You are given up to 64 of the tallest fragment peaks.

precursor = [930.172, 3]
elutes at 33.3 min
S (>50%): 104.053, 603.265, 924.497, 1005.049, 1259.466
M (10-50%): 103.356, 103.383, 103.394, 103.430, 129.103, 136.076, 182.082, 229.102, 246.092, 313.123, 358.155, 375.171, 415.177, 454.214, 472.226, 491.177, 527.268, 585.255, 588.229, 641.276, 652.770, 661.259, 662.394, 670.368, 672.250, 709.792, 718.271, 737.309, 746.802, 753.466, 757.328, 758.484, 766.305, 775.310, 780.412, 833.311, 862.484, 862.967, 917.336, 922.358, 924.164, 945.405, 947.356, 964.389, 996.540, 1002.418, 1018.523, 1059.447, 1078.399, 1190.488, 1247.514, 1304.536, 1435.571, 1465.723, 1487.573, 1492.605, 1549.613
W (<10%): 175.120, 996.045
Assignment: ALVMHLDGLDREDVSRLDIPTGLPR
Chance of being right: 60%
Other contenders: none
Observed mass: 2787.494 Da
Marked peaks:
- immonium M, 104.053
- y1+, 175.120
- y12++, 662.394
- y7+, 753.466
- b7+, 780.412
- y15++, 862.484
- p-H2O+++, 924.164
- p-NH3+++, 924.497
- y18-H2O++, 996.045
- y18-NH3++, 996.540
- y18++, 1005.049
- b18++, 1018.523
- b13+, 1465.723

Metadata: Species in the dataset: Nitratidesulfovibrio vulgaris str. Hildenborough and Methanococcus maripaludis S2. The study examines how membrane proteins change when the methanogenic archaeon Methanococcus maripaludis grows in syntrophic coculture with the bacterium Desulfovibrio vulgaris. Monocultures of each partner and cocultures were grown anaerobically in CCMA medium to stationary phase, in 5 biological replicates each, and analysed by label-free proteomics. Experimental condition: material: whole cells; medium: CCMA medium, anaerobic, 37 °C; time: stationary phase. The digesting enzyme was trypsin. Fragmentation: HCD; instrument: Orbitrap Exploris 480.